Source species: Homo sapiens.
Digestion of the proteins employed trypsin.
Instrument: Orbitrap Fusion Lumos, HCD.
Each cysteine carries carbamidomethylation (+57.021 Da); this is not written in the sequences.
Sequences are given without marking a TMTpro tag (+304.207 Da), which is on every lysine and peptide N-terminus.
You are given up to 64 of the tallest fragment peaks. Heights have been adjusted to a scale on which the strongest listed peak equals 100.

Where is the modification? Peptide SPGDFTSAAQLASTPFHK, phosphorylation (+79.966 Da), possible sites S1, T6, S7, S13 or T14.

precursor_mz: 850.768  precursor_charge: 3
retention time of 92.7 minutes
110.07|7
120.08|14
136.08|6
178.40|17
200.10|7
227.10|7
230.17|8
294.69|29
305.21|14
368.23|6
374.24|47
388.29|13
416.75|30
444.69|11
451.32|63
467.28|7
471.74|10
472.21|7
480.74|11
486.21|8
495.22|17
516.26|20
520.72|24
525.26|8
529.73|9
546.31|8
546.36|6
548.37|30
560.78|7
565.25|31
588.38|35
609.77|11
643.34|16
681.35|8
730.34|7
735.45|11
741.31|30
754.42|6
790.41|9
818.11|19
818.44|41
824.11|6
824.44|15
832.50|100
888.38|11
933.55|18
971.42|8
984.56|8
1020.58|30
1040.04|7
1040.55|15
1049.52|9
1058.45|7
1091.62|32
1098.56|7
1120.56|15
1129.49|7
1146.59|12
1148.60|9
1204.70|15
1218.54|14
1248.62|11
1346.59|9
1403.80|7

S1 accounts for b1 at 472.21, b4 at 741.31 and b5 at 888.38, which T6 cannot do. The observation of b1 at 472.21, b4 at 741.31 and b5 at 888.38 is consistent with S1 and inconsistent with S7. Fits S1, not S13: b4 at 741.31, y6 at 1020.58 and y7 at 1091.62. Site: S1. Peptide: S[Phospho]PGDFTSAAQLASTPFHK.

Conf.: confident, 99%
Ion assignments:
m/z 451.32: y1
m/z 588.38: y2
m/z 294.69: y2^2+
m/z 735.45: y3
m/z 368.23: y3^2+
m/z 832.50: y4
m/z 416.75: y4^2+
m/z 933.55: y5
m/z 467.28: y5^2+
m/z 1020.58: y6
m/z 1091.62: y7
m/z 546.31: y7^2+
m/z 1204.70: y8
m/z 1403.80: y10
m/z 1040.04: y17^2+
m/z 472.21: b1
m/z 741.31: b4
m/z 888.38: b5
m/z 1218.54: b9
m/z 1346.59: b10
m/z 643.34: b4-H3PO4
m/z 790.41: b5-H3PO4
m/z 971.42: b6-H2O
m/z 1058.45: b7-H2O
m/z 1049.52: b8-H3PO4
m/z 1129.49: b8-H2O
m/z 1120.56: b9-H3PO4
m/z 1248.62: b10-H3PO4
m/z 818.11: p-H3PO4^3+
m/z 200.10: int(AQ)
m/z 110.07: immonium H
m/z 120.08: immonium F
m/z 305.21: intact tag
m/z 818.44: p-H3PO4^3+ isotope
m/z 1040.55: y17^2+ isotope